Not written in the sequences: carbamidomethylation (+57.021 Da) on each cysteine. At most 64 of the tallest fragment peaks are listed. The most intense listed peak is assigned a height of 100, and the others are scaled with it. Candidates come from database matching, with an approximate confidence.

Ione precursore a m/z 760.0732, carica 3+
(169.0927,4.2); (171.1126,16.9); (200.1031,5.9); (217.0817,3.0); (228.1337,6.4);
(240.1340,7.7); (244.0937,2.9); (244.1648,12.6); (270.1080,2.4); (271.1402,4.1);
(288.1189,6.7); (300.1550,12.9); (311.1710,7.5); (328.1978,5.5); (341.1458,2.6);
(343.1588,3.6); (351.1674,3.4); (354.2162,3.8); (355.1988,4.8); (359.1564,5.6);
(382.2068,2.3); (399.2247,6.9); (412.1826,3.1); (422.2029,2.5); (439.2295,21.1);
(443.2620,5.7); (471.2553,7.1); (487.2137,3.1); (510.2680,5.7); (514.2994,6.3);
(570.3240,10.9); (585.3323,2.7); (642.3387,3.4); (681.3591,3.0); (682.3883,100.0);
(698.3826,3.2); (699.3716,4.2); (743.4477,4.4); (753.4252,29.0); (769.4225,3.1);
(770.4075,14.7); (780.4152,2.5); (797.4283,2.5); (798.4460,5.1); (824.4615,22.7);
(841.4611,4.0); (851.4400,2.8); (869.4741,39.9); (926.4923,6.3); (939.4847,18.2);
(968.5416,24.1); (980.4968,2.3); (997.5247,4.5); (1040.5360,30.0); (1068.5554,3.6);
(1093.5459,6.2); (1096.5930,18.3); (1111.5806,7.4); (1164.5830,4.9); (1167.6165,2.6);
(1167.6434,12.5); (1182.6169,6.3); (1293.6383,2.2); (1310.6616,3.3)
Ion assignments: 244.16 -> y2 +PK, 443.26 -> y4 +AQ, 514.30 -> y5 +A, 585.33 -> y6 +A, 682.39 -> y7 +P, 753.43 -> y8 +A, 824.46 -> y9 +A, 939.48 -> y10 +D, 1040.54 -> y11 +T, 1111.58 -> y12 +A, 1182.62 -> y13 +A, 1310.66 -> y14 +Q, 171.11 -> b2 +AV, 300.16 -> b3 +E, 399.22 -> b4 +V, 642.34 -> b6 +KD, 770.41 -> b7 +Q, 869.47 -> b8 +V, 968.54 -> b9 +V, 1096.59 -> b10 +Q, 1167.64 -> b11 +A, 354.22 -> y3-H2O, 355.20 -> y3-NH3, 1093.55 -> y12-H2O, 1164.58 -> y13-H2O, 1293.64 -> y14-NH3, 200.10 -> QA internal, 217.08 -> TD internal, 228.13 -> QV internal, 240.13 -> AAP internal, 244.09 -> DQ internal, 270.11 -> ATD-H2O internal, 271.14 -> QAA internal, 288.12 -> ATD internal, 311.17 -> AAPA internal, 343.16 -> DQV internal, 359.16 -> AATD internal, 439.23 -> PAAAQ internal, 471.26 -> VKDQ internal
Proposed peptide: AVEVKDQVVQAATDAAPAAAQPK
Confidence in the match: 0.99
Chemical formula: C98H164N28O34 | Monoisotopic mass: 2277.1965 Da | Intensity explained: 84% | Bond coverage: 18 of 22 | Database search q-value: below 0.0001 | Protein match: tRNA-binding domain-containing protein (SMACR_01042, A0A8S8ZTN3) | Species: Sordaria macrospora | Precursor neutral mass: 2277.198 Da | Residues the ladder does not order: A1-V2, K5-D6, A20-Q21, P22-K23

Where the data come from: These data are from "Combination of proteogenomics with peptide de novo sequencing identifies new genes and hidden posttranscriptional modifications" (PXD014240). The sample is from Sordaria macrospora. Sample conditions: strain: R19027 (wild type); genotype: wild type; genome: PRJNA391581; material: mycelium; time: 7 days; medium: BMM liquid medium; method: trypsin digestion, pH 8. The peptides result from digestion with trypsin.